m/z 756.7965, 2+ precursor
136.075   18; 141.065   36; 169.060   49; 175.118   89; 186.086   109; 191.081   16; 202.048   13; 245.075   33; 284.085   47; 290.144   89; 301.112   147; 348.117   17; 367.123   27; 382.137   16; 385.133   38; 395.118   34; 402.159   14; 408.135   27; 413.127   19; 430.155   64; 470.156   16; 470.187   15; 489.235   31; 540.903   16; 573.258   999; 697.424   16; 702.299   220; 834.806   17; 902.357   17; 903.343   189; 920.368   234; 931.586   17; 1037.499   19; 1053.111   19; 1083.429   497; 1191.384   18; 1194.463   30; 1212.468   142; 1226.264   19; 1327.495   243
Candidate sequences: {"ANDEYW(diox)EPGEDR": "90%"}
Chemical formula: C63H85N17O27; Calculated monoisotopic mass: 1511.5801 Da; Mass error: -1.1 ppm; Bonds covered: 8 of 11; Order not fixed by the main ion series: A1-N2, P8-E10
Fragment matches: Y immonium (136.075); b_2-NH3 (169.060); y_1 (175.118); b_2 (186.086); internal DE (245.075); b_3-NH3 (284.085); y_2 (290.144); b_3 (301.112); internal W(diox)E (348.117); internal YW(diox) (382.137); y_3-NH3 (402.159); internal DEY (408.135); b_4-NH3 (413.127); b_4 (430.155); y_5 (573.258); y_6 (702.299); y_7-H2O (902.357); y_7-NH3 (903.343); y_7 (920.368); y_8 (1083.429); y_9-H2O (1194.463); y_9 (1212.468); y_10 (1327.495)

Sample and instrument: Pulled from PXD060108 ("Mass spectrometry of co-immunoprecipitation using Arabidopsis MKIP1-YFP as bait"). Source species: Arabidopsis thaliana. Conditions of this sample: strain: Col-0; extract: anti-YFP co-immunoprecipitate. The proteins had been digested by trypsin. Data acquired on Q Exactive. Charge deconvolution was applied to those fragments whose charge was readable.